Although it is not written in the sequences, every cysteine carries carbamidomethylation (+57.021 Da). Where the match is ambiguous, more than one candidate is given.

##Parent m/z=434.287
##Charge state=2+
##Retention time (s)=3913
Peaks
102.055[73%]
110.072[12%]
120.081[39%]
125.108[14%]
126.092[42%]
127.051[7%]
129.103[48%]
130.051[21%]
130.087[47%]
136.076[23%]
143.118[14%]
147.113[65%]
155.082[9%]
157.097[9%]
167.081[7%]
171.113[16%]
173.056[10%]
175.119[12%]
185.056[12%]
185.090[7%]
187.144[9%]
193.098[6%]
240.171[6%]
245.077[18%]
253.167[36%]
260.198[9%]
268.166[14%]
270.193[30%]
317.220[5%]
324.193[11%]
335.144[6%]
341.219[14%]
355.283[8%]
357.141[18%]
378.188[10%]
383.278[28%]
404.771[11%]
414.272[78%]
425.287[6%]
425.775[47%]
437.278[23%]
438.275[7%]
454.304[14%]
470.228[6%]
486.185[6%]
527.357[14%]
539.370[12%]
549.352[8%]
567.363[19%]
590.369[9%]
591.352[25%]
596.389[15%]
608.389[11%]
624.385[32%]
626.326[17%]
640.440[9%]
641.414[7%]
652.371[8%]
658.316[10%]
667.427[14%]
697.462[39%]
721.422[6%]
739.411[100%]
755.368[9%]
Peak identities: {"414.272": "y4", "147.113": "y1", "129.103": "y1-H2O", "425.775": "precursor-NH3(2+)", "130.087": "y1-NH3", "591.352": "b6-NH3", "437.278": "b4-NH3", "341.219": "b3", "454.304": "b4", "527.357": "y5", "268.166": "IPG internal", "324.193": "b3-NH3", "260.198": "y2", "640.440": "y6", "590.369": "b6-H2O", "438.275": "NIIP internal", "425.287": "precursor-H2O(2+)", "317.220": "y3"}
Call: LNIIPGIK
Reliability: 99%
Formula: C41H74N10O10
Matched intensity: 35%
Bonds covered: 6 of 7
Neutral mass: 866.559 Da

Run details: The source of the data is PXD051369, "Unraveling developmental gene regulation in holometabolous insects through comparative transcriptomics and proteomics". The sample under study is from Bombyx mori. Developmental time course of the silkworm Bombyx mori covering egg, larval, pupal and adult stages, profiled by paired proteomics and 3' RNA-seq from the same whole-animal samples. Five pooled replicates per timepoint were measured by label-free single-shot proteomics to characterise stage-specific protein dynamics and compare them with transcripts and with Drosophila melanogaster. Sample details: material: whole animal; time: pupa, day 3 post-pupation; stage: pupa. Digestion of the proteins employed trypsin. Fragment spectra were generated by HCD and measured on Orbitrap Exploris 480.